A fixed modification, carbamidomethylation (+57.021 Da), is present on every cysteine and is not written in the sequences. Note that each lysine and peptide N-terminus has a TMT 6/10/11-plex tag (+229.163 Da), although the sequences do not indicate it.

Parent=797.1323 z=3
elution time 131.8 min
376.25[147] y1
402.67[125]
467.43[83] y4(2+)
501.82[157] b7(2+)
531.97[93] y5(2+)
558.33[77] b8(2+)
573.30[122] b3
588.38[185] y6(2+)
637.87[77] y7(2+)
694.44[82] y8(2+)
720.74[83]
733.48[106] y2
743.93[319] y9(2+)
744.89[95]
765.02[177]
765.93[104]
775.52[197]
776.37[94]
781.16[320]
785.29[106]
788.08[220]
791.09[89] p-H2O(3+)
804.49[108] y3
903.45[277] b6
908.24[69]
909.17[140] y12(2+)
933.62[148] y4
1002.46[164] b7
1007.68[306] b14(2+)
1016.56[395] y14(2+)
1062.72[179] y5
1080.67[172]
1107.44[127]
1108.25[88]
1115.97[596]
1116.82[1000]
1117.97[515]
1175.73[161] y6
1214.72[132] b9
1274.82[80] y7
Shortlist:
1. QSQSQDVLVLEEAKK, confident, 99%
Mods: only the fixed ones; Molecular formula: C96[13C]12H184N23[15N]3O33; Monoisotopic mass: 2388.3833 Da; Error: -3.4 ppm; Matched intensity: 47%; Backbone bonds with an ion: 11 of 14; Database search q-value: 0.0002; Protein match: ATP-binding cassette sub-family C member 2 (Abcc2, Q63120); Measured neutral mass: 2388.375 Da; Order not shown by the fragments: S2-Q3, S4-D6

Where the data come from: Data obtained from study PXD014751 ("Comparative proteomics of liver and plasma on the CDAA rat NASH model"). Species sampled: Rattus norvegicus. Experimental condition: strain: Han Wistar (RjHan:WI); time: 12 weeks on diet; diet: CDAA and CSAA animals mixed in one TMT plex. Proteins were digested with trypsin. Run on Orbitrap Fusion Lumos, fragmented with CID. The fragment scans are low resolution (about ±0.5 m/z).